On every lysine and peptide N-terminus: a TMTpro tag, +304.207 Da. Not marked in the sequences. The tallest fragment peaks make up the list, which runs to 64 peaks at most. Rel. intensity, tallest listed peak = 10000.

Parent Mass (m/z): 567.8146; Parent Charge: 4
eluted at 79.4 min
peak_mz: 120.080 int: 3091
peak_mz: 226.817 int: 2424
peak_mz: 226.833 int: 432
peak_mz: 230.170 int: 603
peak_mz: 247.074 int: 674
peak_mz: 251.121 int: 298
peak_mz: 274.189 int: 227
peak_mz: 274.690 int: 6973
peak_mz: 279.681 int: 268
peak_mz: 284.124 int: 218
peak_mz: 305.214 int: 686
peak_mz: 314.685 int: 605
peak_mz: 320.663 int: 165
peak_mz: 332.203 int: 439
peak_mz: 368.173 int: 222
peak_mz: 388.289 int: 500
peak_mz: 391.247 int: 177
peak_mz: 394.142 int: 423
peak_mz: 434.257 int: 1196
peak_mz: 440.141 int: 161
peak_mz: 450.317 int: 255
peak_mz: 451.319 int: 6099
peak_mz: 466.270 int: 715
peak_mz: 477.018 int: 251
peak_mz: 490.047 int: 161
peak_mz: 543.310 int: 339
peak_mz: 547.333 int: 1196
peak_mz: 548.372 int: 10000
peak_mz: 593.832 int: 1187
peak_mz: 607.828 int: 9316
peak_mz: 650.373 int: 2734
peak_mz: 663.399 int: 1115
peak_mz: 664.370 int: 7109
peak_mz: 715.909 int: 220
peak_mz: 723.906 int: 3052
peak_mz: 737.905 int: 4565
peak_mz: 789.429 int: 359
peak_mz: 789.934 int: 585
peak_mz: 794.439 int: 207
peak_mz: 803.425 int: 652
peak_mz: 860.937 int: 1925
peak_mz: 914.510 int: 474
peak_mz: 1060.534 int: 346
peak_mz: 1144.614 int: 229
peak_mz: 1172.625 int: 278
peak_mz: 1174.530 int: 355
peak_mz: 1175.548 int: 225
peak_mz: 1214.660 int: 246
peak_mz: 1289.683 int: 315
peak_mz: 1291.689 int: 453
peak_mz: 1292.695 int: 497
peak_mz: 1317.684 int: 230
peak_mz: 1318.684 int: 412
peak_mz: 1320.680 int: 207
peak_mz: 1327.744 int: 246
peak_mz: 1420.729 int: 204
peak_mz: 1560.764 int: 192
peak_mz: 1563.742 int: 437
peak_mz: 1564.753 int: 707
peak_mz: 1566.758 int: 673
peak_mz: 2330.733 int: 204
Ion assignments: y1 = 451.32, y2 = 548.37, y2 2+ = 274.69, y3 = 663.40, y3 2+ = 332.20, y4 = 794.44, b1 = 434.26, b5 2+ = 466.27, b7 2+ = 543.31, b8 = 1214.66, b8 2+ = 607.83, b9 = 1327.74, b9 2+ = 664.37, b10 2+ = 737.91, b11 2+ = 803.43, b12 2+ = 860.94, y9-NH3 = 1320.68, b5-NH3 = 914.51, internal-MD = 247.07, internal-PGQ[Deamidated] = 284.12, internal-FMD = 394.14, imm(F) = 120.08, cleaved tag = 305.21
Interpretation: EIPMRPGQ[Deamidated]LFMDPK
ID confidence: near certain
Theoretical neutral mass: 2267.2303 Da | Precursor error: -0.5 ppm | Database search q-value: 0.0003 | Precursor neutral mass: 2267.229 Da | Residues the ladder does not order: I2-R5, P6-G7

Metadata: The protease used was trypsin. Recorded on Orbitrap Fusion Lumos.